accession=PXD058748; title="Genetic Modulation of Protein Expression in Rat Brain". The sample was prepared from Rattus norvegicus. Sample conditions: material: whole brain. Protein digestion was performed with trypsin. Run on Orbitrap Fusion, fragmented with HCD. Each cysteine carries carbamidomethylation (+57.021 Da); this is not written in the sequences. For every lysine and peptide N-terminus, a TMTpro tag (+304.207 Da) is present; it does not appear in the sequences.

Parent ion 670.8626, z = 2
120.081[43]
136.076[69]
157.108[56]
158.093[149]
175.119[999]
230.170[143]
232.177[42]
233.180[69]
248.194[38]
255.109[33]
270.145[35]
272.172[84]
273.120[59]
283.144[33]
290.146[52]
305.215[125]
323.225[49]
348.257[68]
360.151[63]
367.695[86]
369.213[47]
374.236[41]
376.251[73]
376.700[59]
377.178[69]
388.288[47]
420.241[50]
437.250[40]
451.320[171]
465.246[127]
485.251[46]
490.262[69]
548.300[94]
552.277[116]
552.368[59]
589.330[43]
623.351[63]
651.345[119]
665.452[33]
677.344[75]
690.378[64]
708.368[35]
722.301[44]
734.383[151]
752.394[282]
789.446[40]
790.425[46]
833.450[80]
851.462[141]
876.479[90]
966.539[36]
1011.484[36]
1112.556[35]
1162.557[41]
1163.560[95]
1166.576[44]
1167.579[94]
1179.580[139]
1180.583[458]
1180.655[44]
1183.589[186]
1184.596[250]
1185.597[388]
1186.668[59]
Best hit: CSVTVISDR
Confidence in the match: almost certain
Mods: only the fixed ones; Chemical formula: C49[13C]7H98N14[15N]2O19S; Precursor mass error: +1.2 ppm; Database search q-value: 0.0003; Precursor neutral mass: 1339.711 Da
Matched peaks:
m/z 175.119: y1
m/z 290.146: y2
m/z 377.178: y3
m/z 490.262: y4
m/z 589.330: y5
m/z 690.378: y6
m/z 789.446: y7
m/z 876.479: y8
m/z 465.246: b1
m/z 552.277: b2
m/z 651.345: b3
m/z 752.394: b4
m/z 851.462: b5
m/z 157.108: y1-H2O
m/z 158.093: y1-NH3
m/z 273.120: y2-NH3
m/z 360.151: y3-NH3
m/z 734.383: b4-H2O
m/z 833.450: b5-H2O
m/z 437.250: a1
m/z 623.351: a3
m/z 305.215: whole tag